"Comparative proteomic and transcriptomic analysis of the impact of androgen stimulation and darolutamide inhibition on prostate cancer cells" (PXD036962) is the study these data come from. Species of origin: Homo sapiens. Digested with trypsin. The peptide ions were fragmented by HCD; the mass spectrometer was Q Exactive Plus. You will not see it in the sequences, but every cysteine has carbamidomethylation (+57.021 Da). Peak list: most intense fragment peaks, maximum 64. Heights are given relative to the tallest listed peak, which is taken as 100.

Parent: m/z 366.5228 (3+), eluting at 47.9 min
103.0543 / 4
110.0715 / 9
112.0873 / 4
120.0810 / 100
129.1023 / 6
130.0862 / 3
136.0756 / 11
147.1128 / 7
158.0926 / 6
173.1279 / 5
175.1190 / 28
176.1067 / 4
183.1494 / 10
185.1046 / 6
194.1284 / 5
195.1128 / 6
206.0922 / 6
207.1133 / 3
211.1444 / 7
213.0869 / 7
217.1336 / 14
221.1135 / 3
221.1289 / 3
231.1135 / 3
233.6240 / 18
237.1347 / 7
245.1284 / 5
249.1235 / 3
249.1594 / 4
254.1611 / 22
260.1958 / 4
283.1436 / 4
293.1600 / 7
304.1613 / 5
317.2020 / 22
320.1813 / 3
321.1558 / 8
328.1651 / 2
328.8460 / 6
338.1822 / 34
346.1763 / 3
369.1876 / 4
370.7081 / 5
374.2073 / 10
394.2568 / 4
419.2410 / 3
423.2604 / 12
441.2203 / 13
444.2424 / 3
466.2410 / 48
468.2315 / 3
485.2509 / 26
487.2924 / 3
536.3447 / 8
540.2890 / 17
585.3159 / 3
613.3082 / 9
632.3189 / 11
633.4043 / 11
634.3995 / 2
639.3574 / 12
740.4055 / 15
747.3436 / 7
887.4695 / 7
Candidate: PRPDFFYR (confident)
Modified residues: none; Precursor mass error: +1.1 ppm; Bond coverage: 6 of 7; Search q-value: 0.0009; Observed mass: 1096.547 Da
Peak identities: imm(R-NH3) 112.0873, imm(F) 120.0810, imm(Y) 136.0756, y(1)-NH3+ 158.0926, y(1)+ 175.1190, int(PD) 213.0869, b(4)++ 233.6240, b(2)-NH3+ 237.1347, b(2)+ 254.1611, y(2)-NH3+ 321.1558, y(2)+ 338.1822, int(RPD) 369.1876, b(4)+ 466.2410, y(3)+ 485.2509, a(5)+ 585.3159, b(5)+ 613.3082, y(4)+ 632.3189, y(5)+ 747.3436